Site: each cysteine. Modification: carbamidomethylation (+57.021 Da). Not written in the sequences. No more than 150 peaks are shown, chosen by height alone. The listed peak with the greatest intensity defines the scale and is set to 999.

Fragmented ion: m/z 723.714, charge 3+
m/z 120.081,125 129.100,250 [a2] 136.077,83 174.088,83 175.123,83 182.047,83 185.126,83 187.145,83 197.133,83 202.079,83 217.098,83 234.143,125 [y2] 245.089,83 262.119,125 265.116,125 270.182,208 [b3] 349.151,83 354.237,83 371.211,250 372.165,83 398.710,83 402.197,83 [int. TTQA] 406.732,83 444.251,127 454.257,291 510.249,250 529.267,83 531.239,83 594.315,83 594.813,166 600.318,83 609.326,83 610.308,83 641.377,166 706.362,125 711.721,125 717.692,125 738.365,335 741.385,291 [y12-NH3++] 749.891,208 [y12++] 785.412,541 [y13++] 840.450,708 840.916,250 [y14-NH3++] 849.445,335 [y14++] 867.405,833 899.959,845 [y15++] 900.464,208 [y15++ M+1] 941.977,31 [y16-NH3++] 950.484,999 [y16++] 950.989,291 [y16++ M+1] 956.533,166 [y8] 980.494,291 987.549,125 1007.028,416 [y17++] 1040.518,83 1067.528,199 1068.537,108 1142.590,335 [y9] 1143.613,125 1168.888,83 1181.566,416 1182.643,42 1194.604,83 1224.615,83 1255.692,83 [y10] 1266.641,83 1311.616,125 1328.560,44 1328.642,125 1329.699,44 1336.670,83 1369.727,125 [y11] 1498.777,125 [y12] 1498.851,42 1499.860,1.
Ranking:
* GVITTQAENIWLHMDIISK (near certain)
Chemical formula: C97H157N25O29S | Cleavages seen: 11 of 18 | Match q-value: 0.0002 | Precursor neutral mass: 2168.120 Da
Apparently also in the isolation window: AGIKQENVFNSLEEVFESK, 3+, precursor 723.37. Ions: 609.326 y5, 738.365 y6, 867.405 y7, 980.494 y8, 1067.528 y9, 1181.566 y10, 1328.642 y11

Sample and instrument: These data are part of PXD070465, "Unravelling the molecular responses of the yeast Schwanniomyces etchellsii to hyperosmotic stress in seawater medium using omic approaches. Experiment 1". Cells lysed, protein cleaned on 1D SDS-PAGE gel, trypsin digestion; nanoLC C18, 45 min gradient, TripleTOF 6600plus in SWATH mode, spectral library from gel slices. The sample: organism: Schwanniomyces etchellsii; strain: CECT 11406; material: yeast cells. The protease here was trypsin. Run on TripleTOF 6600+.